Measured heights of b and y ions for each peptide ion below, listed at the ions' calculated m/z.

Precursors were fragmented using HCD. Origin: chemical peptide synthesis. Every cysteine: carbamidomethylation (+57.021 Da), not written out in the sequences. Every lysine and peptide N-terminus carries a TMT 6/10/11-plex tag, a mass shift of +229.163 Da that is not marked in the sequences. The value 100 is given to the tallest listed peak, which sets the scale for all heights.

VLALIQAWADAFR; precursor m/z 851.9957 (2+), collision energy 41
[175.1190,80.0] (y1)|[322.1874,13.0] (y2)|[329.2386,91.0] (b1)|[393.2245,100.0] (y3)|[442.3227,62.0] (b2)|[508.2514,9.0] (y4)|[513.3598,86.0] (b3)|[626.4438,74.0] (b4)
[739.5280,25.0] (b5)|[765.3679,10.0] (y6)|[836.4050,10.0] (y7)|[867.5865,17.0] (b6)|[938.6236,10.0] (b7)|[964.4636,11.0] (y8)|[1077.5476,10.0] (y9)|[1190.6317,7.0] (y10)
[1261.6688,14.0] (y11)|[1374.7528,14.0] (y12)

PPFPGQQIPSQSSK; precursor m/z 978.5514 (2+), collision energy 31
[376.2757,13.0] (y1)|[424.2757,4.0] (b2)|[463.3078,7.0] (y2)|[550.3398,11.0] (y3)|[571.3442,33.0] (b3)|[678.3984,4.0] (y4)|[725.4184,5.0] (b5)|[853.4769,8.0] (b6)
[862.4832,100.0] (y6)|[975.5672,11.0] (y7)|[981.5355,31.0] (b7)|[1094.6196,45.0] (b8)|[1103.6259,8.0] (y8)|[1231.6843,4.0] (y9)|[1288.7058,6.0] (y10)|[1385.7587,61.0] (y11)
[1406.7629,8.0] (b11)|[1580.8270,5.0] (b13)|[1629.8798,22.0] (y13)

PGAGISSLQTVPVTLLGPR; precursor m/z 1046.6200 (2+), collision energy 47
[175.1190,32.0] (y1)|[272.1717,20.0] (y2)|[329.1932,31.0] (y3)|[384.2444,58.0] (b2)|[442.2773,20.0] (y4)|[455.2816,64.0] (b3)|[512.3030,100.0] (b4)|[555.3613,12.0] (y5)
[625.3871,35.0] (b5)|[656.4090,7.0] (y6)|[712.4191,31.0] (b6)|[799.4511,48.0] (b7)|[852.5302,20.0] (y8)|[912.5352,20.0] (b8)|[951.5986,8.0] (y9)|[1040.5938,18.0] (b9)
[1052.6462,6.0] (y10)|[1141.6415,10.0] (b10)

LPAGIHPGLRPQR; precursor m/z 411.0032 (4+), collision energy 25
[175.1190,3.0] (y1)|[275.1681,3.0] (y7+++)|[320.8544,18.0] (y8+++)|[343.2543,14.0] (b1)|[358.5491,1.0] (y9+++)|[363.7221,3.0] (y6++)|[377.5562,2.0] (y10+++)|[400.2303,3.0] (y3)
[409.7579,10.0] (b6++)|[412.2485,100.0] (y7++)|[433.5862,3.0] (y12+++)|[480.7780,23.0] (y8++)|[511.3441,2.0] (b3)|[537.3199,2.0] (y9++)|[565.8307,8.0] (y10++)|[568.3656,20.0] (b4)
[601.3492,3.0] (y11++)|[649.8757,1.0] (y12++)|[681.4497,27.0] (b5)

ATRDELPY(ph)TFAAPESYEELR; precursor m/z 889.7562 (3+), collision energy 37
[175.1190,19.0] (y1)|[279.6817,3.0] (b3++)|[288.2030,25.0] (y2)|[301.2073,11.0] (b1)|[337.1952,28.0] (b4++)|[401.7165,100.0] (b5++)|[417.2456,8.0] (y3)|[458.2585,41.0] (b6++)
[506.7849,15.0] (b7++)|[511.7431,9.0] (y8++)|[546.2882,3.0] (y4)|[547.2617,2.0] (y9++)|[558.3561,2.0] (b3)|[628.2997,12.0] (b8++)|[673.3831,7.0] (b4)|[678.8235,12.0] (b9++)
[709.3515,5.0] (y5)|[752.3577,14.0] (b10++)|[787.8763,22.0] (b11++)|[796.3835,22.0] (y6)|[802.4257,13.0] (b5)|[823.3948,13.0] (b12++)|[915.5097,16.0] (b6)|[925.4261,9.0] (y7)
[1022.4789,49.0] (y8)|[1093.5160,16.0] (y9)|[1164.5531,13.0] (y10)|[1255.5922,2.0] (b8)|[1311.6216,7.0] (y11)|[1412.6692,4.0] (y12)|[1574.7454,1.0] (b11)|[1645.7825,2.0] (b12)
[1655.6989,2.0] (y13)|[1752.7517,8.0] (y14)

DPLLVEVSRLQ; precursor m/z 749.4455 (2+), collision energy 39
[147.0764,9.0] (y1)|[260.1605,8.0] (y2)|[345.1971,100.0] (b1)|[416.2616,2.0] (y3)|[442.2499,6.0] (b2)|[503.2936,3.0] (y4)|[555.3340,13.0] (b3)|[602.3621,7.0] (y5)
[619.8690,6.0] (b9++)|[668.4180,16.0] (b4)|[731.4046,4.0] (y6)|[767.4865,7.0] (b5)|[830.4730,5.0] (y7)|[896.5291,8.0] (b6)|[943.5571,3.0] (y8)|[995.5975,1.0] (b7)
[1056.6411,1.0] (y9)|[1153.6940,25.0] (y10)

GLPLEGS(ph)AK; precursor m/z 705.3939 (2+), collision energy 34
[287.1917,35.0] (b1)|[376.2757,41.0] (y1)|[400.2757,100.0] (b2)|[447.3128,28.0] (y2)|[497.3285,4.0] (b3)|[505.7597,2.0] (y7++)|[610.4125,9.0] (b4)|[614.3112,2.0] (y3)
[739.4551,16.0] (b5)|[796.4766,4.0] (b6)|[1010.5121,4.0] (y7)

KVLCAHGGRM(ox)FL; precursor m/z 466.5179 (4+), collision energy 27
[389.9073,42.8] (b6+++)|[400.2939,14.3] (b3++)|[408.9144,14.3] (b7+++)|[417.2080,14.3] (y7++)|[480.3093,57.1] (b4++)|[515.8278,100.0] (b5++)|[696.3497,42.8] (y6)

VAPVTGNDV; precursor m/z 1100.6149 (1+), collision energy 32
[329.2386,63.0] (b1)|[347.1561,2.0] (y3)|[400.2757,100.0] (b2)|[497.3285,13.0] (b3)|[505.2253,13.0] (y5)|[596.3969,38.0] (b4)|[604.2937,1.0] (y6)|[697.4446,19.0] (b5)
[701.3464,29.0] (y7)|[754.4661,8.0] (b6)|[772.3835,14.0] (y8)|[868.5090,7.0] (b7)|[983.5359,25.0] (b8)